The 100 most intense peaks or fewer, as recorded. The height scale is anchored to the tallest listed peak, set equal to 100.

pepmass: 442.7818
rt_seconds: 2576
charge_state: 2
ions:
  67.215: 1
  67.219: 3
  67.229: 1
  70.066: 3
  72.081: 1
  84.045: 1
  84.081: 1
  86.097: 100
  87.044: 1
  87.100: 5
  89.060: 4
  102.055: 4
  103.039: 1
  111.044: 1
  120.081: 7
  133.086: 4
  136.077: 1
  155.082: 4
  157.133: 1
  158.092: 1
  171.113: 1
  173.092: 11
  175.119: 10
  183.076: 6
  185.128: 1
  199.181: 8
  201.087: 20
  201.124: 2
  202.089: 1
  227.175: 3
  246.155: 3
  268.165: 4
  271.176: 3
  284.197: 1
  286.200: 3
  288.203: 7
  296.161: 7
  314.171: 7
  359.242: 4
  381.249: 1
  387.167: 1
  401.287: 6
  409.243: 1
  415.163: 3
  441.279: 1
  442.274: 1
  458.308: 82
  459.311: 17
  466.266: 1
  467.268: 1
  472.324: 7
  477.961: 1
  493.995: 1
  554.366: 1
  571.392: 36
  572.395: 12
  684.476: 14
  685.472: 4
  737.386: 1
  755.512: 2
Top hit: EALLGLLR (prob. 99%)
Formula: C40H73N11O11
Precursor error: -0.1 ppm
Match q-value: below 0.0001
Taxon: Nezara viridula
Observed mass: 883.549 Da
Stretches of unproven order: none
Annotation: 84.045: Imm-E-H2O; 86.097: Imm-L/I; 87.100: Imm-L/I 13C; 102.055: a1; 157.133: int AL-CO; 158.092: y1-NH3; 171.113: int LG; 173.092: a2; 175.119: y1; 183.076: b2-H2O; 185.128: int AL; 199.181: int LL-CO; 201.087: b2; 202.089: b2 13C; 227.175: int LL; 271.176: y2-NH3; 284.197: int LLG; 286.200: y5^2+; 288.203: y2; 296.161: b3-H2O; 314.171: b3; 401.287: y3; 409.243: b4-H2O; 458.308: y4; 459.311: y4 13C; 466.266: b5-H2O; 554.366: y5-NH3; 571.392: y5; 572.395: y5 13C; 684.476: y6; 755.512: y7

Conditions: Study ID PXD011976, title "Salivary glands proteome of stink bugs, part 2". The biological material was derived from Nezara viridula. The sample: material: salivary glands; sex and stage: mature female; extract: soluble protein extract, trypsin digest. Cleavage enzyme: trypsin. Instrument for these spectra: Q Exactive Plus.